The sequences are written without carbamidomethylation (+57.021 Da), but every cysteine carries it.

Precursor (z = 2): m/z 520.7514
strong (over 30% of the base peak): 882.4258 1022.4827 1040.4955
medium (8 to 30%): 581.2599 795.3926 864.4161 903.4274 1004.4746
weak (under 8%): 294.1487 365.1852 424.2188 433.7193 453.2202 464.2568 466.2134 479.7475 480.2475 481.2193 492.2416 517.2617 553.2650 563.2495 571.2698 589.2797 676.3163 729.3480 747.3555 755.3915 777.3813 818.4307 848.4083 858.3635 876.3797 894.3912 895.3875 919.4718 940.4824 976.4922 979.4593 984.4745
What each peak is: 294.1487 y2 +M(ox)K, 365.1852 y3 +A, 581.2599 y5 +ES, 795.3926 y6 +K(hib), 882.4258 y7 +S, 492.2416 y8^2 +T, 589.2797 b5, 676.3163 b6 +S, 747.3555 b7 +A, 894.3912 b8 +M(ox), 517.2617 y5-CH4SO, 563.2495 y5-H2O, 777.3813 y6-H2O, 818.4307 y7-CH4SO, 864.4161 y7-H2O, 919.4718 y8-CH4SO, 571.2698 b5-H2O, 729.3480 b7-H2O, 876.3797 b8-H2O, 1040.4955 parent
Likeliest peptide: GTSK(hib)ESAM(ox)K
Chance of being right: 0.90
Modified residues: hydroxyisobutyrylation on K4 and oxidation on M8 | Monoisotopic mass: 1039.4856 Da | Matched intensity: 64% | Cleavages seen: 8 of 8 | Observed mass: 1039.488 Da | Stretches of unproven order: none

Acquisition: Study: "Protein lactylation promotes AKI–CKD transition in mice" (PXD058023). Material from Mus musculus was analysed. Conditions of this sample: material: kidney. Protease used: trypsin. Acquisition was done on timsTOF Pro. Charge deconvolution was applied to those fragments whose charge was readable.